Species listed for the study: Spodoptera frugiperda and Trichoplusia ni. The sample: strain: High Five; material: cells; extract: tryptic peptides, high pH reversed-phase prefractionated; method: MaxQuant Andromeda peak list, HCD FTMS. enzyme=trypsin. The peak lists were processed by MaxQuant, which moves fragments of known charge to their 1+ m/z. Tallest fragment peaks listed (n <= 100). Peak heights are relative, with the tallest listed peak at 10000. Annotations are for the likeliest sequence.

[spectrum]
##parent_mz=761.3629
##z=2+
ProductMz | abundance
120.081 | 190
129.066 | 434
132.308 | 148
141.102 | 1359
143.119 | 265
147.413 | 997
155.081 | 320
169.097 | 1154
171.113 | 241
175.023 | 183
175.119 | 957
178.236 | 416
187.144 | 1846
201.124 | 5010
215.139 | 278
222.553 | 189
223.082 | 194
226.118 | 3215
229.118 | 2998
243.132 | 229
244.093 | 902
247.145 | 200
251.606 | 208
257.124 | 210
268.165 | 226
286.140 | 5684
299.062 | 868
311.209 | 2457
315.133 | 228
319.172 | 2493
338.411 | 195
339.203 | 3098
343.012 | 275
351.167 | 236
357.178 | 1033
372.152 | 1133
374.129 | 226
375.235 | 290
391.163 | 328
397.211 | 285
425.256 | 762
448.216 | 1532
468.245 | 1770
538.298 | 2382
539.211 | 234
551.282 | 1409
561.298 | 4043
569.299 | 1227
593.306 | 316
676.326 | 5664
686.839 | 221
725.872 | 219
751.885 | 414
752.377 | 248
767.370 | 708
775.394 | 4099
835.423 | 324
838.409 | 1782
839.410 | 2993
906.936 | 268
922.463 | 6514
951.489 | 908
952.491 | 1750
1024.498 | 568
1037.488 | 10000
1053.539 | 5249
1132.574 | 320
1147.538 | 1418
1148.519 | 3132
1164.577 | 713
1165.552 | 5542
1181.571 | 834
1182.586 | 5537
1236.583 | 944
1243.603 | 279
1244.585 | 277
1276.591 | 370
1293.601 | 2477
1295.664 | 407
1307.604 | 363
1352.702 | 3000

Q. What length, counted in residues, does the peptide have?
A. 14 residues long.

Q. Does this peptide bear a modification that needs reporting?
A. No reportable modification.

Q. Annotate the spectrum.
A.
120.081 F immonium
129.066 internal GA
143.119 internal LG-CO
171.113 internal LG
175.119 y1
201.124 a2
215.139 internal IE-CO
229.118 b2
243.132 internal IE
244.093 internal QD
247.145 internal FV
257.124 internal GAQ
286.140 b3
319.172 y3
357.178 b4
372.152 internal GAQD
391.163 internal QDF
448.216 y4
561.298 y5
676.326 y6
775.394 y7
922.463 y8
1037.488 y9
1147.538 y10-H2O
1148.519 y10-NH3
1165.552 y10
1236.583 y11
1276.591 y12-NH3
1293.601 y12

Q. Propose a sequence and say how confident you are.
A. DLGAQDFVDIEGSR
Confidence in the match: almost certain

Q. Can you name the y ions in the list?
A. y1, y3, y4, y5, y6, y7, y8, y9, y10, y11 and y12.